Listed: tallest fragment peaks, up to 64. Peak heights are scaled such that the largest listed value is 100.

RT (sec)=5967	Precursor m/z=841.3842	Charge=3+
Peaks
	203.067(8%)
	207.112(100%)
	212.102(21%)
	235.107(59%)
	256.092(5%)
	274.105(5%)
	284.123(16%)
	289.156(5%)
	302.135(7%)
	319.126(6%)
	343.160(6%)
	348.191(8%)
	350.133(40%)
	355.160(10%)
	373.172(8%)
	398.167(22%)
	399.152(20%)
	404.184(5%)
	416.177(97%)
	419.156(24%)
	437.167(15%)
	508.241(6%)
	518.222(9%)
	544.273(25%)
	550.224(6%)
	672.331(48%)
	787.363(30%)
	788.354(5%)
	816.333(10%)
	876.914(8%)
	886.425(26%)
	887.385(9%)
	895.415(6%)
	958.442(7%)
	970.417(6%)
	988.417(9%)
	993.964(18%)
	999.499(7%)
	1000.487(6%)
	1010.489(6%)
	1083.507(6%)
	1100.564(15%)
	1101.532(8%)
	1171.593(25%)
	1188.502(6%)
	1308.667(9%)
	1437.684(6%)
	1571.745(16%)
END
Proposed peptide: YADSVAYWEEHATIVDGAKPNGE (confident, 99%)
Modified residues: none | Molecular formula: C112H160N28O39 | Mass error: -3.6 ppm | Bonds covered: 17 of 22 | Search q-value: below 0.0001 | Species: Chlamydomonas reinhardtii | Neutral mass: 2521.131 Da | Residues the ladder does not order: Y1-A2, W8-E9, G17-A18, N21-E23
Peak identities: 319.126: y3 | 416.177: y4 | 544.273: y5 | 672.331: y7 | 787.363: y8 | 886.425: y9 | 999.499: y10 | 1100.564: y11 | 1171.593: y12 | 1308.667: y13 | 1437.684: y14 | 876.914: y16^2+ | 958.442: y17^2+ | 993.964: y18^2+ | 235.107: b2 | 350.133: b3 | 437.167: b4 | 398.167: y4-H2O | 399.152: y4-NH3 | 419.156: b4-H2O | 518.222: b5-H2O | 207.112: a2 | 203.067: internal DS | 212.102: internal PN | 256.092: internal ADS-H2O | 274.105: internal ADS | 284.123: internal DSV-H2O | 302.135: internal DSV | 343.160: internal VDGA | 373.172: internal ADSV

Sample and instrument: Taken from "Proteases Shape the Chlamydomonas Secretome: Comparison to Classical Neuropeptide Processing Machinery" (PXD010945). The sample originates from Chlamydomonas reinhardtii. Soluble mating secretome separated by SDS-PAGE, gel slices in-gel digested with trypsin; nanoUPLC C18 reversed-phase, 3-35% acetonitrile gradient, Orbitrap Fusion DDA; Mascot search. Sample conditions: material: soluble secretome of mating gametes; extract: SDS-PAGE gel slice, tryptic digest. The proteins underwent trypsin digestion. Spectra were acquired on Orbitrap Fusion.